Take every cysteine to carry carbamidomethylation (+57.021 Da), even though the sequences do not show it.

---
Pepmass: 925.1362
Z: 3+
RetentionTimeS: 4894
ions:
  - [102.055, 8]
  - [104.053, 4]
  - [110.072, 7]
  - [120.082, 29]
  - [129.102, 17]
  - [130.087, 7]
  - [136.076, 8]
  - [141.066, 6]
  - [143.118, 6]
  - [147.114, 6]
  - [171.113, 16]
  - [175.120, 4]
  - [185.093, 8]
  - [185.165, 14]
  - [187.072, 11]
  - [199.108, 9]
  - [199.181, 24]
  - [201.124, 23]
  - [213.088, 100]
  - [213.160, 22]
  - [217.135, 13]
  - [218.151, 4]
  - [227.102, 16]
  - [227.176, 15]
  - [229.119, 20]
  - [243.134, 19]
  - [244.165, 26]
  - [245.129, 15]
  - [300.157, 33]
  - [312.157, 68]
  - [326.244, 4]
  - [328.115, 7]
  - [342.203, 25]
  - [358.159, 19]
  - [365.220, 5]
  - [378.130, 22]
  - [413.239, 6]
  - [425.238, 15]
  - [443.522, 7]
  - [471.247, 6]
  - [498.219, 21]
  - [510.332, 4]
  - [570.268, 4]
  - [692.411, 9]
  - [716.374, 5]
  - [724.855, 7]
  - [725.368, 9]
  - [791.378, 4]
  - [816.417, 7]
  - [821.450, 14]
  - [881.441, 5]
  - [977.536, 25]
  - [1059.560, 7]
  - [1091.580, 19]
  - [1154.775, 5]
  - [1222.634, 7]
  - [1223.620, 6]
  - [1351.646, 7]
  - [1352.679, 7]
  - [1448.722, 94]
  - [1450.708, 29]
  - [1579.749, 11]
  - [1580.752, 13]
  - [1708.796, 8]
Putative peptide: ADPDVILLDLEMPEMNGVEFLKER
Estimated confidence: 0.99
Modified residues: none
Molecular formula: C122H197N29O40S2
Mass error: +5.5 ppm
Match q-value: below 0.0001
Protein match: Protein-glutamate methylesterase/protein-glutamine glutaminase (cheB, A0A0B7GRT4)
Residues whose order the peaks leave open: A1-D2, P3-V5, I6-L10, G17-V18, F20-E23
Labelled peaks: y12 at 1448.722, int. PDV at 312.157, imm. F at 120.082, y8 at 977.536, int. LLD at 342.203, b5 at 498.219, y9 at 1091.580, int. DLE at 358.159, int. PDVI at 425.238, y6 at 821.450, y13 isotope at 1580.752, y13 at 1579.749, b2 at 187.072, y5 at 692.411, imm. E at 102.055, y14 at 1708.796, y11 at 1351.646, y12 2+ at 724.855, int. DPD at 328.115, y10 at 1222.634, int. LDLE at 471.247, y1 at 175.120, imm. M at 104.053, int. VIL at 326.244

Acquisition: Sample details: material: cell pellet. Protease used: trypsin. Tandem mass spectra were obtained on Q Exactive.